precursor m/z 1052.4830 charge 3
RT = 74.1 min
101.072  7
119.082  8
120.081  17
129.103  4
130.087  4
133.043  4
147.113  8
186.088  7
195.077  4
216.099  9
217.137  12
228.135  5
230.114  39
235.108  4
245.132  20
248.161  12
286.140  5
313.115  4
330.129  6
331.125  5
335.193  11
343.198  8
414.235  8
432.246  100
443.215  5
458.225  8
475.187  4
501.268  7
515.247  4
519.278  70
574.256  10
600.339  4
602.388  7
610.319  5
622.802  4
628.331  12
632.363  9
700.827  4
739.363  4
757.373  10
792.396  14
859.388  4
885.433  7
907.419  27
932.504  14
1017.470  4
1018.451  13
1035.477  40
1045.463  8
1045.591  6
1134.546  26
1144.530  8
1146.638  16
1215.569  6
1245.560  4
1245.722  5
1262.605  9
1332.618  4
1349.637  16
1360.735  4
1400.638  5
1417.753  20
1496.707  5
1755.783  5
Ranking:
* TQLDGLEQC[Carbamidomethyl]VANAGSDFSQVQDC[Carbamidomethyl]ISPSTK | 99%
Elemental formula: C129H207N37O51S2
Share of listed intensity explained: 79%
Observed mass: 3154.427 Da
Explained peaks: {"imm(Q)": 101.072, "imm(F)": 120.081, "y1-H2O": 129.103, "y1-NH3": 130.087, "imm(C(cam))": 133.043, "y1": 147.113, "internal-AN": 186.088, "internal-SQ": 216.099, "internal-QV": 228.135, "b2": 230.114, "internal-FS": 235.108, "y2": 248.161, "internal-LDG": 286.140, "internal-AGSD": 331.125, "y3": 335.193, "b3": 343.198, "y4-H2O": 414.235, "y4": 432.246, "b4": 458.225, "y5-H2O": 501.268, "b5": 515.247, "y5": 519.278, "a6": 600.339, "b6-H2O": 610.319, "y11-H2O++": 622.802, "b6": 628.331, "y6": 632.363, "b7-H2O": 739.363, "b7": 757.373, "y7": 792.396, "b8": 885.433, "y8": 907.419, "y9-H2O": 1017.470, "y9-NH3": 1018.451, "y9": 1035.477, "b9": 1045.463, "y10": 1134.546, "b10": 1144.530, "b11": 1215.569, "y11": 1262.605, "y12-NH3": 1332.618, "y12": 1349.637, "b13": 1400.638, "y13": 1496.707, "y16": 1755.783}

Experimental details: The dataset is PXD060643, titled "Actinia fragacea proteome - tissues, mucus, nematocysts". The material is from Actinia fragacea. Sample conditions: extract: SDT buffer protein extract, trypsin digest. Protease used: trypsin. Instrument used: Q Exactive HF. Fragmentation used: HCD.